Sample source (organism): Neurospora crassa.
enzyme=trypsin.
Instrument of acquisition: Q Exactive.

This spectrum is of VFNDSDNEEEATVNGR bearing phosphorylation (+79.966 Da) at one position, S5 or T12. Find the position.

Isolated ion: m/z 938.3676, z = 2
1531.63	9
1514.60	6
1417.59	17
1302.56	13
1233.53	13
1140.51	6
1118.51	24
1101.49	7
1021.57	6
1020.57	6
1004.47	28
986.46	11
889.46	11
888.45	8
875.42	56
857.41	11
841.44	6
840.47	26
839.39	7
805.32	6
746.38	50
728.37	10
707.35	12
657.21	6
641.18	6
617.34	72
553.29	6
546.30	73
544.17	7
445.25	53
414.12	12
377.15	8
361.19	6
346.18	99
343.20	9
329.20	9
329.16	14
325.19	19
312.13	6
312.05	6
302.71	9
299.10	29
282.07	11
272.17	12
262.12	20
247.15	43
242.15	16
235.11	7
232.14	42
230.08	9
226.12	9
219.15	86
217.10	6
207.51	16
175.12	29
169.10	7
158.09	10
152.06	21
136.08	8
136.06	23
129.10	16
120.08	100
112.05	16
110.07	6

Looking at y5 at 546.30, y6 at 617.34 and y8 at 875.42, the match is with S5, not with T12. S5 is the site: VFNDS(+79.97)DNEEEATVNGR.

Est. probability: 90%
Fragment assignments: y1 175.12 | y2 232.14 | y3 346.18 | y4 445.25 | y5 546.30 | y6 617.34 | y7 746.38 | y8 875.42 | y9 1004.47 | y10 1118.51 | y11 1233.53 | b2 247.15 | b3 361.19 | y1-NH3 158.09 | y3-NH3 329.16 | y7-H2O 728.37 | y8-H2O 857.41 | y9-H2O 986.46 | y10-NH3 1101.49 | y12-H3PO4 1302.56 | y13-H3PO4 1417.59 | y14-H3PO4 1531.63 | a2 219.15 | ND internal 230.08 | FN internal 262.12 | FND internal 377.15 | immonium F 120.08